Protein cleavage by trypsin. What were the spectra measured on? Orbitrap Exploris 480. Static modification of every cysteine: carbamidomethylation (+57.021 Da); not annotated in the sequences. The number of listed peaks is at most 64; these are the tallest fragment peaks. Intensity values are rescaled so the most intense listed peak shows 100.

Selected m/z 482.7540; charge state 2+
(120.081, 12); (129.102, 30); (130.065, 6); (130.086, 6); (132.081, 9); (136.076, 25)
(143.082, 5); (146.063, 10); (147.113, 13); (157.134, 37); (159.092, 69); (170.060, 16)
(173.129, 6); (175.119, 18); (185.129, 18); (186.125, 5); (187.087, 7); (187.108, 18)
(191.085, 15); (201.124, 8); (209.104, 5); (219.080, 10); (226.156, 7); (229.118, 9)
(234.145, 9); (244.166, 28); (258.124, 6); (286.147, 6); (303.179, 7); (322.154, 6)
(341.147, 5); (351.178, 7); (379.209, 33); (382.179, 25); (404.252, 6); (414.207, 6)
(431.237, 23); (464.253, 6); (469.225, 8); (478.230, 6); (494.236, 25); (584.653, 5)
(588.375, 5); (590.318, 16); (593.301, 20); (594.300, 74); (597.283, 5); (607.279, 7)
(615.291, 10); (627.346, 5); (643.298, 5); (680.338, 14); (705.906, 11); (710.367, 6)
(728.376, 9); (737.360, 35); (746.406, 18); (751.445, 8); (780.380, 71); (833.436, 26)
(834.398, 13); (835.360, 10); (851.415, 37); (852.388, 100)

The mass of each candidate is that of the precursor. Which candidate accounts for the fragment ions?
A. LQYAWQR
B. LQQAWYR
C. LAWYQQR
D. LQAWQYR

Result: C, LAWYQQR. Matched b and y ions: 3 for A, 2 for B, 7 for C and 2 for D.

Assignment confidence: secure, 99%
Annotation: 175.119 [y1]; 303.179 [y2]; 431.237 [y3]; 594.300 [y4]; 780.380 [y5]; 851.415 [y6]; 185.129 [b2]; 414.207 [y3-NH3]; 382.179 [y5-NH3++]; 834.398 [y6-NH3]; 157.134 [a2]; 136.076 [imm Y]; 159.092 [imm W]
Likely interfering peptide: LDGSVDFGR (2+, m/z 483.24): 229.118 [b2]; 379.209 [y3]; 494.236 [y4]; 593.301 [y5]; 680.338 [y6]; 737.360 [y7]; 852.388 [y8]